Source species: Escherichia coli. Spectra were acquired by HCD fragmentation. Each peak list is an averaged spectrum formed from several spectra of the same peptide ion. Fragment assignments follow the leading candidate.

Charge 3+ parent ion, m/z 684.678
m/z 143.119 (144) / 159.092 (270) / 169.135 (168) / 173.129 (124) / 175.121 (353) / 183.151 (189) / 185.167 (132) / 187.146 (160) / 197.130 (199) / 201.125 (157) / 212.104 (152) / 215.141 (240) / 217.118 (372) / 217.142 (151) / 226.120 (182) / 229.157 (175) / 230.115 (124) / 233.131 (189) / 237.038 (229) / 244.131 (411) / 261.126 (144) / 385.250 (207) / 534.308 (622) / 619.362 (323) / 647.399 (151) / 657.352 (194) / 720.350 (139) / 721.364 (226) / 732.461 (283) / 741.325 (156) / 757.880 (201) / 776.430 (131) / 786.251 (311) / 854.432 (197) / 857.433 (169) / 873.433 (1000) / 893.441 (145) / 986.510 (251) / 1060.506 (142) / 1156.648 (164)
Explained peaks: 175.121 = y1 +R | 534.308 = y4 +PYV | 647.399 = y5 +L | 776.430 = y6 +E | 873.433 = y7-H2O | 159.092 = imm. W
Peptide call: WIDHLGPLDNDELPYVR - 90%
Modified residues: none
Chemical formula: C94H138N24O28
Calculated mass: 2051.0112 Da
Intensity explained: 27%
Protein match: Diguanylate cyclase DgcZ (dgcZ, P31129)
Order not shown by the fragments: W1-D11, P14-V16